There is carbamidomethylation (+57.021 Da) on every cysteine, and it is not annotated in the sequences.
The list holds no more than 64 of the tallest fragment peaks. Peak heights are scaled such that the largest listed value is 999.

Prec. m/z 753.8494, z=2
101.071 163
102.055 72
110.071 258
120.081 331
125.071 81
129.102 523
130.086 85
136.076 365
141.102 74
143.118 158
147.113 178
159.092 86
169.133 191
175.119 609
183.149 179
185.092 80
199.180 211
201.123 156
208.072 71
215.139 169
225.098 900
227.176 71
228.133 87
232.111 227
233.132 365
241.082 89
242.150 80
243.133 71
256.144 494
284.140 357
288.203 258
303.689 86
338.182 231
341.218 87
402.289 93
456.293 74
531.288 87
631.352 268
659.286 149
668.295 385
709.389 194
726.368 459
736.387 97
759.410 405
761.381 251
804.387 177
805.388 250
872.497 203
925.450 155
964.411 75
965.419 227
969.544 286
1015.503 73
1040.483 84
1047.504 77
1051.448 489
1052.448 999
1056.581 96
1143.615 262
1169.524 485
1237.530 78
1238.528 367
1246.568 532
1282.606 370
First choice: M[Oxidation]LPDCLSAEGELR
ID confidence: 0.90
Modified residues: oxidation on M1
Chemical formula: C61H103N17O23S2
Error: -0.8 ppm
Cleavages seen: 4 of 12
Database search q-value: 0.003
Protein's organism: Homo sapiens
Residues whose order the peaks leave open: M1-L2, P3-L6, S7-E11
Peak annotations:
imm(E)	102.055
y1	175.119
a2	233.132
y2	288.203
y7	761.381
y11	1246.568

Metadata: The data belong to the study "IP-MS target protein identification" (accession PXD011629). Recorded for this sample: material: SDS-PAGE gel band of immunoprecipitate; treatment: immunoprecipitation with monoclonal antibody; extract: antibody pull-down, in-gel digest. Digest: trypsin. The fragmentation method was HCD.